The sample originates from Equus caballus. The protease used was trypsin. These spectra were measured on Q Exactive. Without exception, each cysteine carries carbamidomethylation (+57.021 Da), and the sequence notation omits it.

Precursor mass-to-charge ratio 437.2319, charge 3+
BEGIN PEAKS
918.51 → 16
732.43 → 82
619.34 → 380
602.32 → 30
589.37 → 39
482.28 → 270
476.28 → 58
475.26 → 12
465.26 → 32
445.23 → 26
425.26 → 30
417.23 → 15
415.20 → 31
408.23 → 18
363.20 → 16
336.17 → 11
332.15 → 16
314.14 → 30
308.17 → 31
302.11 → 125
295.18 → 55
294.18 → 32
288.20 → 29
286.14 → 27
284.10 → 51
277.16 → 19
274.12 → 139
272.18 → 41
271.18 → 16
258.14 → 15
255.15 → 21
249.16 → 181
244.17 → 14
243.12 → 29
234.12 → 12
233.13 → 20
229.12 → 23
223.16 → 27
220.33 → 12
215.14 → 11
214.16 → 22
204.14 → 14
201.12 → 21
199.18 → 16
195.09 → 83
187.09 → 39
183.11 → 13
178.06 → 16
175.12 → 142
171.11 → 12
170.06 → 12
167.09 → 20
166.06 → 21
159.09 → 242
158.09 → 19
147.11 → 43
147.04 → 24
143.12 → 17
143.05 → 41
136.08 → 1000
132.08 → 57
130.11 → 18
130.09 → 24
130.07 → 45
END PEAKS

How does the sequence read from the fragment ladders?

Precursor m/z 437.2319, charge 3+, neutral mass 1308.674 Da.

y ions, from the C-terminus, starting at water plus a proton (19.018):
y1 175.12: +156.10 = R
y2 288.20: +113.08 = L/I
y3 425.26: +137.06 = H
y4 482.28: +57.02 = G
y5 619.34: +137.06 = H
y6 732.43: +113.09 = L/I
y7 918.51: +186.08 = W
Subtracting the last y ion from MH+: 391.17 = a gap that this step does not resolve

Together the steps give [gap 391.17]WLHGHLR, with each open stretch written as its mass. Read L as L or I.

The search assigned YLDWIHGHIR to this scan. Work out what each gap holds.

391.17 = YLD (calculated 391.174)
The whole peptide comes to 1308.673 Da, against 1308.674 measured.

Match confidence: high, 99%
Peak identities: 136.08 imm(Y) | 158.09 y1-NH3 | 159.09 imm(W) | 167.09 int(HG-CO) | 175.12 y1 | 195.09 int(HG) | 201.12 int(LD-CO) | 229.12 int(LD) | 249.16 a2 | 271.18 y2-NH3 | 274.12 int(DW-CO) | 277.16 b2 | 288.20 y2 | 302.11 int(DW) | 308.17 int(IHG) | 332.15 int(HGH) | 408.23 y3-NH3 | 415.20 int(LDW) | 425.26 y3 | 445.23 int(IHGH) | 465.26 y4-NH3 | 482.28 y4 | 602.32 y5-NH3 | 619.34 y5 | 732.43 y6 | 918.51 y7